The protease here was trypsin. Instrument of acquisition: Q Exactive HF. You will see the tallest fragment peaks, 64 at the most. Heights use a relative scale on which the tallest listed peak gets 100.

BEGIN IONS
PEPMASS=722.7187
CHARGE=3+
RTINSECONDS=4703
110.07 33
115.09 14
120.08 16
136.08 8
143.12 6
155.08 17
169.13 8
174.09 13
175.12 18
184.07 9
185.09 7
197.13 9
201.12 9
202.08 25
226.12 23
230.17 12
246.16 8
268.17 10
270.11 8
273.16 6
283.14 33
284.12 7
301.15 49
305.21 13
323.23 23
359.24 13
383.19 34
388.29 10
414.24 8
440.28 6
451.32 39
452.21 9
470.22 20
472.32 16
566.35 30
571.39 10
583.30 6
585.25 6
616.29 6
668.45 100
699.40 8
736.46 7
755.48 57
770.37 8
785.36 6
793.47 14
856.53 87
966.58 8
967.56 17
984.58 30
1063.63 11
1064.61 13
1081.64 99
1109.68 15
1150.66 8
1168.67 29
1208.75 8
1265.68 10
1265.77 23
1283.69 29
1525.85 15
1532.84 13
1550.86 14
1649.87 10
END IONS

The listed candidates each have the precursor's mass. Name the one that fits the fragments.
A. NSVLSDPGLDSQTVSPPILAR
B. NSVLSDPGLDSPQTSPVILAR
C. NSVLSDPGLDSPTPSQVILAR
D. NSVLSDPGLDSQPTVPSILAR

Answer: B

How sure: firm
What each peak is:
ion	m/z
int. PG	155.08
int. PV-CO	169.13
a2	174.09
y1	175.12
b2-H2O	184.07
int. SP	185.09
int. PV	197.13
int. LS	201.12
b2	202.08
int. PQ	226.12
y2	246.16
int. PGL	268.17
int. DPG	270.11
a3	273.16
b3-H2O	283.14
b3-NH3	284.12
b3	301.15
y3	359.24
int. DPGL	383.19
b4	414.24
int. PGLDS	470.22
y4	472.32
y5	571.39
b6	616.29
y6	668.45
y7	755.48
b8	770.37
y8	856.53
y9-H2O	966.58
y9-NH3	967.56
y9	984.58
y10-H2O	1063.63
y10-NH3	1064.61
y10	1081.64
y11-H2O	1150.66
y11	1168.67
y12-H2O	1265.68
y12	1283.69
y15-H2O	1532.84
y15	1550.86